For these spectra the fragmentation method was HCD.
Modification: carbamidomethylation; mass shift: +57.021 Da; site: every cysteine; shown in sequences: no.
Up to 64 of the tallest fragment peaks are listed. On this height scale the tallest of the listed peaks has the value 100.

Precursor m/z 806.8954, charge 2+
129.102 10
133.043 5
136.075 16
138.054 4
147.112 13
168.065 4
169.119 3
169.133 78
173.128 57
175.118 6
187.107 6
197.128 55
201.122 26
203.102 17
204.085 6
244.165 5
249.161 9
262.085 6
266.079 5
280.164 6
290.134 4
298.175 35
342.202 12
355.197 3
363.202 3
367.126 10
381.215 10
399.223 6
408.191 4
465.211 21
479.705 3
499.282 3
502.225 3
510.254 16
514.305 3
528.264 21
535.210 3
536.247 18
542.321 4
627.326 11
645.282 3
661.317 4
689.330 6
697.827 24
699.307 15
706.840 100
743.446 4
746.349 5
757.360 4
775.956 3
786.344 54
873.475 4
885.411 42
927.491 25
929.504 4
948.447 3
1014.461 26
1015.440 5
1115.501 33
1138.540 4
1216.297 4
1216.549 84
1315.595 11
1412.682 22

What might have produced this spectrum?
TVPVTTEVSYAGCTK, 0.99

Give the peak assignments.
129.10 -> y1-H2O, 133.04 -> immonium C(cam), 136.08 -> immonium Y, 147.11 -> y1, 169.13 -> int. VP-CO, 173.13 -> a2, 187.11 -> int. VS, 197.13 -> int. VP, 201.12 -> b2, 203.10 -> int. TT, 262.09 -> int. CT, 280.16 -> b3-H2O, 298.18 -> b3, 399.22 -> int. PVTT, 408.19 -> y3, 465.21 -> y4, 528.26 -> int. PVTTE, 536.25 -> y5, 697.83 -> y13-H2O^2+, 699.31 -> y6, 706.84 -> y13^2+, 786.34 -> y7, 885.41 -> y8, 1014.46 -> y9, 1115.50 -> y10, 1216.55 -> y11, 1412.68 -> y13

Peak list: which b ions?
b2 and b3.